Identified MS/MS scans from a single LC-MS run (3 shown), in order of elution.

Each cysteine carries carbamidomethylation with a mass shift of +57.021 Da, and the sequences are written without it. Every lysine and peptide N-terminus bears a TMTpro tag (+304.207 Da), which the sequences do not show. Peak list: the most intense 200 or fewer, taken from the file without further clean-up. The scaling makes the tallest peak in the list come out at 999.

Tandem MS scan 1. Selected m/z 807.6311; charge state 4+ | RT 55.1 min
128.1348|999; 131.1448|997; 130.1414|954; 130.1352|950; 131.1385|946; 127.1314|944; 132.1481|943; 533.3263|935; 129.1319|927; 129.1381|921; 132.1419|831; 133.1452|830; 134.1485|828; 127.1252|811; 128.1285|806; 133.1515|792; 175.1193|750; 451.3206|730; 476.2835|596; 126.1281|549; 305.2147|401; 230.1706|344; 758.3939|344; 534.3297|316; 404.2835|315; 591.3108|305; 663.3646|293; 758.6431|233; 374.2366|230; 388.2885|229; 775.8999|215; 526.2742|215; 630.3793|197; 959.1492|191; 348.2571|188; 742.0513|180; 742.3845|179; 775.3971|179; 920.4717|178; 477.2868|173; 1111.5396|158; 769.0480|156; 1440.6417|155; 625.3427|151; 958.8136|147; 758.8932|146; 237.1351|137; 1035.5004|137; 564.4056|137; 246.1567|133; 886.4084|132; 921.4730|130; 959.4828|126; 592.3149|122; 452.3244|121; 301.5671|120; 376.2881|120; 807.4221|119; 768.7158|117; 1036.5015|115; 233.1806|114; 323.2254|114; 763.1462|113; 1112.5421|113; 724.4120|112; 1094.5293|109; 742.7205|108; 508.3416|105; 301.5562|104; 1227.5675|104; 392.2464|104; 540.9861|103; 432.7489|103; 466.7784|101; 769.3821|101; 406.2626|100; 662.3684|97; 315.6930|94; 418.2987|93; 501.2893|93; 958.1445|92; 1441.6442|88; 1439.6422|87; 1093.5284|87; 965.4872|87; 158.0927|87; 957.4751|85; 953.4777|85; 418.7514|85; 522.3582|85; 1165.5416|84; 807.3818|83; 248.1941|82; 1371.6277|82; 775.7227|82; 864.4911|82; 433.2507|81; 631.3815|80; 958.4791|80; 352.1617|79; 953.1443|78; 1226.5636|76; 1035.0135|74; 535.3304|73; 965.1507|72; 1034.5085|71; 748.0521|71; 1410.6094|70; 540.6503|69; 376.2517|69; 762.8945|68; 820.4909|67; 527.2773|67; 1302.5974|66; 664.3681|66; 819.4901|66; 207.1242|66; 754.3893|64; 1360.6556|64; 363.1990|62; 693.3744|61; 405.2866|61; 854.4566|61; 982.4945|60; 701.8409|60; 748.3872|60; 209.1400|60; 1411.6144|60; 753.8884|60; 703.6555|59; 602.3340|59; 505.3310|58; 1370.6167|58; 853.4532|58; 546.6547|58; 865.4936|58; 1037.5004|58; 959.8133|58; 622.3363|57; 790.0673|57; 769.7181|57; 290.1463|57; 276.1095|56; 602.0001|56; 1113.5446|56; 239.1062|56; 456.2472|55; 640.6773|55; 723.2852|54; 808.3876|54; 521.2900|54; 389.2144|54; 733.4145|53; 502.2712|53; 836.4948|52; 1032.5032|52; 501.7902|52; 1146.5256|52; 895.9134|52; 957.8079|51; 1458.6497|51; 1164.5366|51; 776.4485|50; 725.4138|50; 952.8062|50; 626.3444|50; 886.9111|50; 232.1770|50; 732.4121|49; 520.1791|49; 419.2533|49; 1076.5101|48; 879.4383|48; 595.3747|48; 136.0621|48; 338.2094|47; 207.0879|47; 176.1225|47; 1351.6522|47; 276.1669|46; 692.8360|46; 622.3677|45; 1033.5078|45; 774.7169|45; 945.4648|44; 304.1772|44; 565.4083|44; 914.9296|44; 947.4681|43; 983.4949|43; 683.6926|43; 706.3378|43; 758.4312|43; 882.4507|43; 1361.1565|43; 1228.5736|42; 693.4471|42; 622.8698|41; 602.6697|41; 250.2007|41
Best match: TQELRS[+79.9663]AKDS[+79.9663]DDEEEVVHVDR via the M+2 peak (0.99)
Chemical formula: C115[13C]14H213N33[15N]4O54P2; Intensity explained: 53%; Backbone bonds with an ion: 14 of 20
Identified fragments:
128.1348	reporter
131.1448	reporter
130.1414	reporter
130.1352	reporter
131.1385	reporter
127.1314	reporter
132.1481	reporter
129.1319	reporter
129.1381	reporter
132.1419	reporter
133.1452	reporter
134.1485	reporter
127.1252	reporter
128.1285	reporter
133.1515	reporter
175.1193	y1
126.1281	reporter
305.2147	intact tag
663.3646	b3
526.2742	y4
1111.5396	y9
625.3427	y5
1112.5421	y9 13C
724.4120	y6
1094.5293	y9-H2O 13C
1227.5675	y10 13C
466.7784	b5++
406.2626	b1
501.2893	b6-H3PO4++
1093.5284	y9-H2O
158.0927	y1-NH3
1226.5636	y10
527.2773	y4 13C
664.3681	b3 13C
854.4566	y7 13C
982.4945	y8
853.4532	y7
290.1463	y2
1113.5446	y9 13C2
389.2144	y3
501.7902	b6-H3PO4++ 13C
776.4485	b4
725.4138	y6 13C
626.3444	y5 13C
176.1225	y1 13C
983.4949	y8 13C
758.4312	b4-H2O
1228.5736	y10 13C2

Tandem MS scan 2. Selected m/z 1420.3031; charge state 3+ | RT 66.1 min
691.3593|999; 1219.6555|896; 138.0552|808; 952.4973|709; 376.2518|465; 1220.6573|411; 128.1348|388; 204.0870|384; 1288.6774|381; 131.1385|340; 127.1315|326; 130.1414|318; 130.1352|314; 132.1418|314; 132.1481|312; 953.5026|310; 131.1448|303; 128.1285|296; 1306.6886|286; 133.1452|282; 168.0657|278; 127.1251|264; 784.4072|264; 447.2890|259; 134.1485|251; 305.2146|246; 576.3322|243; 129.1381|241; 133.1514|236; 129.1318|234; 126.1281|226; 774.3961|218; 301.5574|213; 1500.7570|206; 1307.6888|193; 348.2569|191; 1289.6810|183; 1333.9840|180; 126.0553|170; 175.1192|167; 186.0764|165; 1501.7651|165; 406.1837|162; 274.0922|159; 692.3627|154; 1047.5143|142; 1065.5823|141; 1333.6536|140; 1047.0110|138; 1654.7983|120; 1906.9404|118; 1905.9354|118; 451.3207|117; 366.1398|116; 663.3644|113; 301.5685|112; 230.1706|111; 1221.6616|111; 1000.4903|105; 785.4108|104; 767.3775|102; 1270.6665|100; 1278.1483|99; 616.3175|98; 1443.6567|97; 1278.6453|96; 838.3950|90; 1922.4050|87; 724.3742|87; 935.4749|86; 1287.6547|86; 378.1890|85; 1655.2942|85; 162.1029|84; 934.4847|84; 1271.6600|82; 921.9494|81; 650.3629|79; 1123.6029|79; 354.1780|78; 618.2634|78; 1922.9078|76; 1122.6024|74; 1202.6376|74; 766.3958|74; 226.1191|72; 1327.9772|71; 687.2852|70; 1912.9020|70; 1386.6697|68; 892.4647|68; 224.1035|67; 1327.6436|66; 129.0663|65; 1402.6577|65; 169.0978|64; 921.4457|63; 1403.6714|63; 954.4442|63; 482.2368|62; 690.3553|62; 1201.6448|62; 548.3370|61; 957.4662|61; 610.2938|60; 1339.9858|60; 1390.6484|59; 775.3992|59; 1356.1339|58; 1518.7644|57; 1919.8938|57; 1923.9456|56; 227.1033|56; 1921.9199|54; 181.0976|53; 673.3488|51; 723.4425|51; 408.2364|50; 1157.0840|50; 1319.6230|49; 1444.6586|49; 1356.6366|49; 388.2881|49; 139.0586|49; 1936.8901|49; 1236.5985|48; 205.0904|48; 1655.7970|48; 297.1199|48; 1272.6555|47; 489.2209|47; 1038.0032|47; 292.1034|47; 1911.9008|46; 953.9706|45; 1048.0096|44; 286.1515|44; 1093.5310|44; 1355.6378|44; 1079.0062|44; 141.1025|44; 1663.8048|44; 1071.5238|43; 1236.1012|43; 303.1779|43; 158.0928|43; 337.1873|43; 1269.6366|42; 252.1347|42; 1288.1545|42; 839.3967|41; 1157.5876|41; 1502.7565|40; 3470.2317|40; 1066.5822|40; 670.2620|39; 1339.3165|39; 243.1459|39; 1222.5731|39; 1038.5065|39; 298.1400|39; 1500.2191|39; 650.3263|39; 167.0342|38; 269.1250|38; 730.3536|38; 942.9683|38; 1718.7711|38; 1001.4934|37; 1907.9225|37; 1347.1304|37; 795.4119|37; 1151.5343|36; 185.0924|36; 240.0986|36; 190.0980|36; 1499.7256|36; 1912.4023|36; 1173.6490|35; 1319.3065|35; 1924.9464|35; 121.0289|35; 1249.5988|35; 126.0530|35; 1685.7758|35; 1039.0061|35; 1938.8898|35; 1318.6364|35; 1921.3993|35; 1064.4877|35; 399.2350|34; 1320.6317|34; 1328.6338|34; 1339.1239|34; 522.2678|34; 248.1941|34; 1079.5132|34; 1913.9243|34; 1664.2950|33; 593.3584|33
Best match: AAEDM[+15.9949]PEAEQDLERAPT[+79.9663]PGGGHPDS[+79.9663]PGLPAPAGQQQR via the M+1 peak (0.90)
Chemical formula: C165[13C]7H272N50[15N]2O68P2S; Intensity explained: 61%; Backbone bonds with an ion: 14 of 36
Identified fragments:
691.3593	b4
1219.6555	y12
952.4973	y9
376.2518	b1
1220.6573	y12 13C
128.1348	reporter
1288.6774	y13-H3PO4
131.1385	reporter
127.1315	reporter
130.1414	reporter
130.1352	reporter
132.1418	reporter
132.1481	reporter
953.5026	y9 13C
131.1448	reporter
128.1285	reporter
133.1452	reporter
127.1251	reporter
784.4072	y7
447.2890	b2
134.1485	reporter
305.2146	intact tag
576.3322	b3
129.1381	reporter
133.1514	reporter
129.1318	reporter
126.1281	reporter
774.3961	b5-CH4SO
1500.7570	y15-H3PO4
348.2569	a1
1289.6810	y13-H3PO4 13C
175.1192	y1
1501.7651	y15-H3PO4 13C
406.1837	internal-PGGGH
692.3627	b4 13C
1065.5823	y10
1906.9404	y20-H3PO4 13C
1905.9354	y20-H3PO4
663.3644	a4
1221.6616	y12 13C2
1000.4903	b7-CH4SO
785.4108	y7 13C
767.3775	y7-NH3
616.3175	y5
1443.6567	b11-CH4SO
838.3950	b5
935.4749	y9-NH3
1123.6029	y11 13C
354.1780	internal-PAGQ
1122.6024	y11
1202.6376	y12-NH3
226.1191	internal-PAG
129.0663	internal-AG
169.0978	internal-AP
482.2368	internal-PAGQQ
548.3370	a3
610.2938	internal-PAGQQQ
775.3992	b5-CH4SO 13C
227.1033	internal-PE
673.3488	b4-H2O
1444.6586	b11-CH4SO 13C
286.1515	y2-NH3
1079.0062	b17-H3PO4++
141.1025	internal-AP-CO
1071.5238	b8-CH4SO
303.1779	y2
158.0928	y1-NH3
337.1873	internal-PAPA
839.3967	b5 13C
1502.7565	y15-H3PO4 13C2
1066.5822	y10 13C
298.1400	internal-PEA
269.1250	internal-PGGG
1718.7711	y16-NH3
1001.4934	b7-CH4SO 13C
1685.7758	b13-CH4SO
1064.4877	b7
399.2350	internal-LER
1328.6338	b10-CH4SO
522.2678	internal-PAPAGQ
1079.5132	b17-H3PO4++ 13C

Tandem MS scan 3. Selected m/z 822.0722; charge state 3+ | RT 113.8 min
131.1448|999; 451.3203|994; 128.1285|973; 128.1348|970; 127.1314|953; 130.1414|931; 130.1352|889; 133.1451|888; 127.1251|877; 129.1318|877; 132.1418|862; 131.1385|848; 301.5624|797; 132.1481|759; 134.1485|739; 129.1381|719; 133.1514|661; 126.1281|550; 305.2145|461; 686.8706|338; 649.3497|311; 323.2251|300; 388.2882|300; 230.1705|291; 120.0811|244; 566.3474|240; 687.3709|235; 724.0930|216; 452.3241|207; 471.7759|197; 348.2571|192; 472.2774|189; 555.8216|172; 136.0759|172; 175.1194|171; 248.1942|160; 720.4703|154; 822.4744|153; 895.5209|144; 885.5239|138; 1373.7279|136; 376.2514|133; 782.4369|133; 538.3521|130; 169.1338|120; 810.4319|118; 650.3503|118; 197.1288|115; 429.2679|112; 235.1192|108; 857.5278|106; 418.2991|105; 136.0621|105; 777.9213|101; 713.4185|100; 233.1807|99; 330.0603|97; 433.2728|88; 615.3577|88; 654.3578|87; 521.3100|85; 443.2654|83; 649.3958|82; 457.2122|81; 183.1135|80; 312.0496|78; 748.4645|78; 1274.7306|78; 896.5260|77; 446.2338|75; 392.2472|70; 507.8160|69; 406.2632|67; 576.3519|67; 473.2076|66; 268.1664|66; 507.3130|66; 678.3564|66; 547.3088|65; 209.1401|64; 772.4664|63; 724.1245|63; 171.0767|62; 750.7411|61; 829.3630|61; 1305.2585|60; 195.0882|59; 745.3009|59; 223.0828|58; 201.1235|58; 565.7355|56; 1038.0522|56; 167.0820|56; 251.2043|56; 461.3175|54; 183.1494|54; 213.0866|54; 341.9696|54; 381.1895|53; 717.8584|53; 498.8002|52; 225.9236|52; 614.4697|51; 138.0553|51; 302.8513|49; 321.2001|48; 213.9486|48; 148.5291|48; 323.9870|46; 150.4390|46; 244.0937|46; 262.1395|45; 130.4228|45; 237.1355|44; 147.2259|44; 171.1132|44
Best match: RTSVHGVS[+79.9663]FDIS[+79.9663]FDK via the M+1 peak (0.99)
Chemical formula: C91[13C]14H167N23[15N]4O36P2; Intensity explained: 70%; Backbone bonds with an ion: 9 of 14
Identified fragments:
131.1448	reporter
451.3203	y1
128.1285	reporter
128.1348	reporter
127.1314	reporter
130.1414	reporter
130.1352	reporter
133.1451	reporter
127.1251	reporter
129.1318	reporter
132.1418	reporter
131.1385	reporter
132.1481	reporter
134.1485	reporter
129.1381	reporter
133.1514	reporter
126.1281	reporter
305.2145	intact tag
686.8706	b10-H3PO4++
120.0811	imm F
566.3474	y2
687.3709	b10-H3PO4++ 13C
452.3241	y1 13C
471.7759	b6++
472.2774	b6++ 13C
555.8216	b8-H3PO4++
720.4703	a4
895.5209	y5-H3PO4
885.5239	b5
782.4369	y4-H3PO4
857.5278	a5
713.4185	y3
521.3100	b7++
443.2654	b5++
649.3958	b3
748.4645	b4
896.5260	y5-H3PO4 13C
461.3175	b1
381.1895	internal-SVHG

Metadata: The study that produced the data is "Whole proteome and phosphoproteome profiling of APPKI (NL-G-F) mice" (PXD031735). This one is from Mus musculus. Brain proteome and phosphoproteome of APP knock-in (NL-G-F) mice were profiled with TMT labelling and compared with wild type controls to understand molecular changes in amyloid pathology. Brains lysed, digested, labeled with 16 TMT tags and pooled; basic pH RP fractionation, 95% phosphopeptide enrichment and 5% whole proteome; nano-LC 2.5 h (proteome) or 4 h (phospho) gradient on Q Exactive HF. Recorded for this sample: material: brain. Enzymatic digestion was performed using trypsin. Precursors were fragmented using HCD; instrument: Q Exactive HF.